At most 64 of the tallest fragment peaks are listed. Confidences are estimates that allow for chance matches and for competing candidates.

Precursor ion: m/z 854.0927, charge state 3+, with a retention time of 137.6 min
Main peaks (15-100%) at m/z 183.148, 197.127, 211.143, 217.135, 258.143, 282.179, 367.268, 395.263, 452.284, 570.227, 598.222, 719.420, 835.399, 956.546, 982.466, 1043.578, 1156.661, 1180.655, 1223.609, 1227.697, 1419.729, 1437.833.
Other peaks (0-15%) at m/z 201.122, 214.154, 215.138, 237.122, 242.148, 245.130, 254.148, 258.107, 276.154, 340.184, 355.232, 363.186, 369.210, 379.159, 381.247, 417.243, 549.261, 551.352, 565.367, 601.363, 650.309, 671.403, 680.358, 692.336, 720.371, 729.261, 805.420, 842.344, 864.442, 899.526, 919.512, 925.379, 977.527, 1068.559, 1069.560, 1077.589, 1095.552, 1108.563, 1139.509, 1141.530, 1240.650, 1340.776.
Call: ASPIETVGEQEPVGAIFDTETLEK
Match probability: 90%
Other possibilities: none close
Calculated mass: 2559.2592 Da
Error: -1.1 ppm
Intensity explained: 16%
Bond coverage: 8 of 23
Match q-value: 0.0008
Protein match: Desmoplakin b (LOC115591463, A0A671W225)
Taxon: Sparus aurata
Precursor neutral mass: 2559.256 Da
Stretches of unproven order: A1-I4, E5-E11, P12-V13, G14-A15, T19-L22, E23-K24
Matched peaks:
ion	m/z
y2-H2O	258.14
y2	276.15
b4	369.21
b7-H2O	680.36
y6	720.37
y7	835.40
y8	982.47
y9	1095.55
b11	1141.53
y11	1223.61
y13	1419.73

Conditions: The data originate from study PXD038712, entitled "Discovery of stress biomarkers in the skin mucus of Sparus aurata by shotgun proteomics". The sample was obtained from Sparus aurata. Conditions of this sample: material: skin mucus; treatment: hypoxia. enzyme=trypsin. MS instrument: Q Exactive.